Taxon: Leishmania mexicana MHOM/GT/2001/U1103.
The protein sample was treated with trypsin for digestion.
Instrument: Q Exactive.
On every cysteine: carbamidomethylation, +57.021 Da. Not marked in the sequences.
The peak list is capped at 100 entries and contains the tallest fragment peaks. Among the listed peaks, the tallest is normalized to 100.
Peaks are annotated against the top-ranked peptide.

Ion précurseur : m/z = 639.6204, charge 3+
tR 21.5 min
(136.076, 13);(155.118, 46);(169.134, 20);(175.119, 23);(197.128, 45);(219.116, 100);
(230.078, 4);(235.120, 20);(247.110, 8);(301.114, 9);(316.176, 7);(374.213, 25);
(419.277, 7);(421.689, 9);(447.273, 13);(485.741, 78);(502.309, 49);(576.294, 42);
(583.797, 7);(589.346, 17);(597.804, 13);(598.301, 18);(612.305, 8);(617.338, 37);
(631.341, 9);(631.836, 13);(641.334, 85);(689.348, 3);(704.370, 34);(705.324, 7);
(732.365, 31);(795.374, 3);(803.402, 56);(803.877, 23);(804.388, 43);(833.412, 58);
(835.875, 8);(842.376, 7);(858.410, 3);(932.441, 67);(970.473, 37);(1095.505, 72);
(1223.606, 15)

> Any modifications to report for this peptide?
Yes, the peptide is modified: oxidation on M1 and oxidation on M6.

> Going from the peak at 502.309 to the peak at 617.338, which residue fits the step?
That is a gap of 115.029, so it matches aspartate (D) (residue mass 115.027).

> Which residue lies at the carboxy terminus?
Residue: arginine (R).

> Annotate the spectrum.
y1+ 175.119, y3+ 374.213, y4+ 502.309, y5+ 617.338, y6+ 732.365, y7+ 803.402, y8+ 932.441, y9+ 1095.505, y10+ 1223.606, y10++ 612.305, y14++ 835.875, b2+ 247.110, y14-CH4SO++ 803.877, a2+ 219.116, int(ND) 230.078, int(NDA) 301.114, immonium Y 136.076

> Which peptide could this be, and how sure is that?
M[Oxidation]VNDAM[Oxidation]KYEADDKAQR
Match probability: 99%
Other candidates: n/a

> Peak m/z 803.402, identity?
Ion y7+ is the peak at m/z 803.402: the last 7 residues (ADDKAQR), charge 1+.